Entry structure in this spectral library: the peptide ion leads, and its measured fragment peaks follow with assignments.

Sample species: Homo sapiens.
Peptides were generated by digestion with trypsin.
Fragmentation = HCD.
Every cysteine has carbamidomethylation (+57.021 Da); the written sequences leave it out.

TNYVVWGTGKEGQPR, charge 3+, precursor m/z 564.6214
[102.055, 218] [imm E] / [120.081, 150] / [129.066, 298] /
[129.102, 221] / [136.076, 482] [imm Y] / [137.117, 610] /
[159.091, 281] [imm W] / [171.077, 195] / [185.128, 183] /
[199.071, 212] [b2-NH3] / [199.180, 160] / [216.098, 999] [b2] /
[234.169, 324] / [235.143, 263] [YV-CO internal] / [263.139, 243] [YV internal] /
[283.139, 160] [GQP internal] / [334.140, 157] / [379.161, 198] [b3] /
[433.209, 295] / [457.251, 190] [y4] / [465.243, 329] [y9^2+] /
[546.840, 248] / [547.339, 894] / [549.776, 164] /
[558.283, 783] [y10^2+] / [586.289, 203] [y5] / [592.551, 147] /
[604.855, 147] / [607.818, 870] [y11^2+] / [640.372, 241] /
[657.353, 404] [y12^2+] / [675.890, 629] / [738.884, 354] [y13^2+] /
[771.406, 238] [y7] / [780.955, 198] / [791.453, 208] /
[855.422, 162] / [872.461, 160] [y8] / [929.480, 658] [y9] /
[1115.555, 291] [y10]
ID confidence: 0.99

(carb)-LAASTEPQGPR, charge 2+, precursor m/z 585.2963
[185.092, 69] / [185.128, 124] / [202.151, 70] /
[228.134, 989] [b2] / [299.171, 360] [b3] / [308.199, 106] /
[329.192, 88] [y3] / [368.192, 68] [b4-H2O] / [369.224, 65] /
[406.734, 230] / [451.228, 63] / [498.777, 230] /
[532.289, 69] / [537.276, 63] [y5-NH3] / [554.303, 997] [y5] /
[568.353, 97] / [663.321, 69] / [683.345, 238] [y6] /
[730.360, 254] / [736.392, 64] / [771.380, 272] /
[784.393, 456] [y7] / [812.461, 220] / [835.404, 183] /
[871.424, 922] [y8] / [899.479, 110] / [906.419, 102] /
[924.451, 69] [y9-H2O] / [940.518, 178] / [942.461, 510] [y9] /
[957.492, 63] / [995.489, 63] / [996.544, 829] /
[998.549, 186] / [1013.497, 373] [y10] / [1019.490, 504] /
[1027.446, 72] / [1059.498, 83] / [1067.582, 999] /
[1069.585, 297]
ID confidence: 0.99

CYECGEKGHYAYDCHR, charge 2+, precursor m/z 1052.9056
[175.118, 595] [y1] / [296.105, 266] [a2] / [312.178, 106] [y2] /
[324.100, 168] [b2] / [453.145, 209] [b3] / [472.207, 778] [y3] /
[587.233, 199] [y4] / [613.172, 43] [b4] / [654.289, 63] /
[750.293, 219] [y5] / [799.235, 178] [b6] / [821.339, 280] [y6] /
[826.835, 238] [y13^2+] / [827.331, 319] [y13^2+ 13C] / [891.361, 136] [y14^2+] /
[966.350, 44] [b8-H2O] / [967.339, 54] [b8-NH3] / [984.390, 503] [y7] /
[998.898, 108] / [1007.392, 212] / [1035.880, 123] /
[1043.907, 369] [prec-H2O^2+] / [1044.397, 999] [prec-NH3^2+] / [1093.409, 65] /
[1121.442, 398] [y8] / [1178.482, 647] [y9] / [1188.665, 122] /
[1189.651, 111] / [1196.638, 60] / [1284.488, 88] [b10] /
[1285.468, 45] / [1306.578, 248] [y10] / [1355.501, 62] [b11] /
[1492.605, 58] / [1493.611, 119] / [1519.562, 45] /
[1633.584, 281] [b13] / [1635.566, 154] / [1930.638, 52] /
[1931.662, 126]
ID confidence: 0.99